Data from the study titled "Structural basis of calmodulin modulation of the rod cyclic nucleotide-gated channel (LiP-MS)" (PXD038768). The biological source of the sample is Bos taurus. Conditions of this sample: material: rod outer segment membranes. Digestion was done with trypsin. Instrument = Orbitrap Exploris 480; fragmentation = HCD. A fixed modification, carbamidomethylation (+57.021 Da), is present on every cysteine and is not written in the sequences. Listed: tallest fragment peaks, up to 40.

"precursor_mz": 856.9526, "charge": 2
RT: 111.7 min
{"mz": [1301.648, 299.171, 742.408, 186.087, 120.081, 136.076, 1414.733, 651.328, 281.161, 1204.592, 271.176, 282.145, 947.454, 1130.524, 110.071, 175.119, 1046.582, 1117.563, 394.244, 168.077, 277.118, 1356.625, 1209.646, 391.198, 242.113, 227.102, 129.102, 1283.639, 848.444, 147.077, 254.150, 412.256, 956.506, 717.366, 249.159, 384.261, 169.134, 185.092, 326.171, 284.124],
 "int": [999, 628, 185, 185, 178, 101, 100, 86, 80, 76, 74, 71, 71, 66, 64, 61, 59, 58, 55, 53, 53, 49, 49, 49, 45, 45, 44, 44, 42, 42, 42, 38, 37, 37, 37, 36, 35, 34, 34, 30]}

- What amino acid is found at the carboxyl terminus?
  R, that is, arginine.

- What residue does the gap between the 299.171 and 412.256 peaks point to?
  The gap comes to 113.085. The residue that fits is leucine or isoleucine (L/I), residue mass 113.084.

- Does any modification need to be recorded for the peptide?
  No, there is none to report.

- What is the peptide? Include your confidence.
  QGIIPSGLTENELWR, probability 99%

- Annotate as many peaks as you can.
  168.08 -> b2-H2O; 175.12 -> y1; 185.09 -> internal PS; 186.09 -> b2; 242.11 -> internal PSG; 271.18 -> a3; 281.16 -> b3-H2O; 282.15 -> b3-NH3; 299.17 -> b3; 384.26 -> a4; 394.24 -> b4-H2O; 412.26 -> b4; 651.33 -> y11²⁺; 717.37 -> y5; 848.44 -> parent-NH3²⁺; 947.45 -> y7; 1117.56 -> y9; 1204.59 -> y10; 1283.64 -> y11-H2O; 1301.65 -> y11; 1414.73 -> y12

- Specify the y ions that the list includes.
  y1, y5, y7, y9, y10, y11 and y12.

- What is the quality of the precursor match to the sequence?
  +0.8 ppm, based on a calculated m/z of 856.9519.